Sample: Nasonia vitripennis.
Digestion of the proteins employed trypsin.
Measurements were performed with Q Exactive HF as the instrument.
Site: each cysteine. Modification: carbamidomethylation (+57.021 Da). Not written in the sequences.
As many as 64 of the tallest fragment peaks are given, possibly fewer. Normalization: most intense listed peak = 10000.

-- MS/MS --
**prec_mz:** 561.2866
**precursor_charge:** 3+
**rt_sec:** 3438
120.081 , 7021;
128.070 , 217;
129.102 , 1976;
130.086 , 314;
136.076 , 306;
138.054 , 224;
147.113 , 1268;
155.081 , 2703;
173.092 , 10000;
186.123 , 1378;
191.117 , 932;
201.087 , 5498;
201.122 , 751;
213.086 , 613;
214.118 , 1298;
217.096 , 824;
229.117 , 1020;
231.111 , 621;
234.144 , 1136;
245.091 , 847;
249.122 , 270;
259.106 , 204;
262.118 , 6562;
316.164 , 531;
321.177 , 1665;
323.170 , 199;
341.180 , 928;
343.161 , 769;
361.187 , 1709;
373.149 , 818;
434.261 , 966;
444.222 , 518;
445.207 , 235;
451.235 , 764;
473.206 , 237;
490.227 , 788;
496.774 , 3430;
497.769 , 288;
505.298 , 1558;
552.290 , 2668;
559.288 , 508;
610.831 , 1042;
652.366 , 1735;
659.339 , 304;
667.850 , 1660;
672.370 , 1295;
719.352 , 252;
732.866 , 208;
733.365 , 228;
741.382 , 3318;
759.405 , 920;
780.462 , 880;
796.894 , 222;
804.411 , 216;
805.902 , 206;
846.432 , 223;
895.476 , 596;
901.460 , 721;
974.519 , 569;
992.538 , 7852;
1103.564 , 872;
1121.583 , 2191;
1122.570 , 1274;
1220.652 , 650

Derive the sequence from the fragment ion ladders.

Precursor record: m/z 561.2866 | charge 3+ | neutral mass 1680.838 Da.

From a start of water plus a proton (19.018), the y ions read from the C-terminal end:
y1 147.113: +128.095 = K
y2 234.144: +87.031 = S
y3 321.177: +87.033 = S
y4 434.261: +113.084 = L/I
y5 505.298: +71.037 = A
y6 652.366: +147.068 = F
y7 780.462: +128.096 = K
y9 992.538: +212.076 = possibly D + P
y10 1121.583: +129.045 = E
y11 1220.652: +99.069 = V
What is left from the last y ion to MH+: 461.19 = a gap (residues unknown)

Partial sequence: [461.19 Da]VE[212.076 Da]KFALSSK. I and L are not distinguished.

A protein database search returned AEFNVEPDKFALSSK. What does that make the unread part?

461.19 Da is AEFN, whose residues add up to 461.191.
212.076 Da is PD, whose residues add up to 212.080.
Peptide mass: 1680.836 Da (calculated).

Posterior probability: 99%
Fragment assignments:
147.113  y_1 +K
234.144  y_2 +S
321.177  y_3 +S
434.261  y_4 +L
505.298  y_5 +A
652.366  y_6 +F
780.462  y_7 +K
992.538  y_9 +PD
496.774  y_9^2
1121.583  y_10 +E
1220.652  y_11 +V
610.831  y_11^2
667.850  y_12^2 +N
741.382  y_13^2 +F
805.902  y_14^2 +E
201.087  b_2 +AE
129.102  y_1-H2O
130.086  y_1-NH3
1103.564  y_10-H2O
552.290  y_10-H2O^2
659.339  y_12-NH3^2
732.866  y_13-NH3^2
796.894  y_14-H2O^2
173.092  a_2
186.123  NV-CO internal
201.122  LS internal
213.086  PD internal
214.118  NV internal
229.117  VE internal
262.118  FN internal
341.180  PDK internal
343.161  NVE internal
361.187  FNV internal
490.227  EFNV internal
559.288  PDKFA internal
672.370  PDKFAL internal
120.081  immonium F
733.365  y_13-NH3^2 iso1